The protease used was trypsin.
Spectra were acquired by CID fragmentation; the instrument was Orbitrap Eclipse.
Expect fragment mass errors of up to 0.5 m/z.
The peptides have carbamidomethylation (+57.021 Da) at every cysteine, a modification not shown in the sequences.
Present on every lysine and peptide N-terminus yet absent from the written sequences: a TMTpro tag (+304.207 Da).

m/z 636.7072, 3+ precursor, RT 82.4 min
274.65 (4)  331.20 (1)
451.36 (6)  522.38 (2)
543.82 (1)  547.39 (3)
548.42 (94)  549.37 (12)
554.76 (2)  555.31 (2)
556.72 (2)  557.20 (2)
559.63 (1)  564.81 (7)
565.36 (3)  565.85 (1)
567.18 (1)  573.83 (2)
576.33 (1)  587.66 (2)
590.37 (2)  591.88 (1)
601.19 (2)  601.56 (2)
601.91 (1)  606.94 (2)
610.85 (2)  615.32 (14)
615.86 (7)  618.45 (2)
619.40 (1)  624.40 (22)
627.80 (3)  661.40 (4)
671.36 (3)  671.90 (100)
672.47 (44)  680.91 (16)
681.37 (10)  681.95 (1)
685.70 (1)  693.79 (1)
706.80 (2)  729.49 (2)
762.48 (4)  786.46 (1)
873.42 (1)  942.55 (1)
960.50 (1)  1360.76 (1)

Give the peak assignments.
- y_2(2+), 274.65
- y_1, 451.36
- y_2, 548.42
- y_2 iso1, 549.37
- b_8-18(2+), 564.81
- b_3, 590.37
- b_9-18(2+), 615.32
- b_9(2+), 624.40
- y_3, 661.40
- b_10-18(2+), 671.90
- b_10(2+), 680.91
- b_11(2+), 729.49
- y_4, 762.48
- b_10, 1360.76

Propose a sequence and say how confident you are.
  GVEPVSSWTLPK	0.99

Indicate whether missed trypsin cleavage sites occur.
There are none.

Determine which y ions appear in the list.
y1, y2, y3 and y4.

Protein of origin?
Putative membrane protein (KY5_2251c, A0A291Q6C3), residues 315 to 326.